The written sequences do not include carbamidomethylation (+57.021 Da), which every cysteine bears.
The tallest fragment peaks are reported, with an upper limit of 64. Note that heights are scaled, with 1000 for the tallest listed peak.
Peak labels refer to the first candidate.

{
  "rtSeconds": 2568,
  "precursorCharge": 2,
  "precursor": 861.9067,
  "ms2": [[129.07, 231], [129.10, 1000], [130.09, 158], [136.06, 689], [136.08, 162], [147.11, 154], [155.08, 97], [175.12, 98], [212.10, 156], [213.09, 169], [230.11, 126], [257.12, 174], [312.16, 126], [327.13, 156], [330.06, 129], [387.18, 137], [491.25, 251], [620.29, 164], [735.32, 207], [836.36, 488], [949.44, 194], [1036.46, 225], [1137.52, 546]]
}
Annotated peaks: 147.11 (y1), 491.25 (y4), 620.29 (y5), 735.32 (y6), 836.36 (y7), 949.44 (y8), 1036.46 (y9), 1137.52 (y10), 129.07 (b2), 257.12 (b3), 129.10 (y1-H2O), 130.09 (y1-NH3), 387.18 (y3-NH3), 212.10 (internal-QT-H2O), 230.11 (internal-QT)
First choice: GAQTDLTSLTDESQEK - near certain
Mods: none
Chemical formula: C69H115N19O32
Precursor error: +1.9 ppm
Intensity explained: 72%
Bond coverage: 10 of 15
Protein: Putative signal peptide peptidase SppA (sppA, O34525)
Precursor neutral mass: 1721.799 Da
Order not shown by the fragments: G1-A2, T4-L6, S13-E15

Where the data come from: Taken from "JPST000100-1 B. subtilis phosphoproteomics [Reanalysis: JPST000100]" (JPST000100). Sample from Bacillus subtilis. Recorded for this sample: extract: phosphopeptide enrichment. Digest: trypsin. The experiment used TripleTOF 5600 as its mass spectrometer.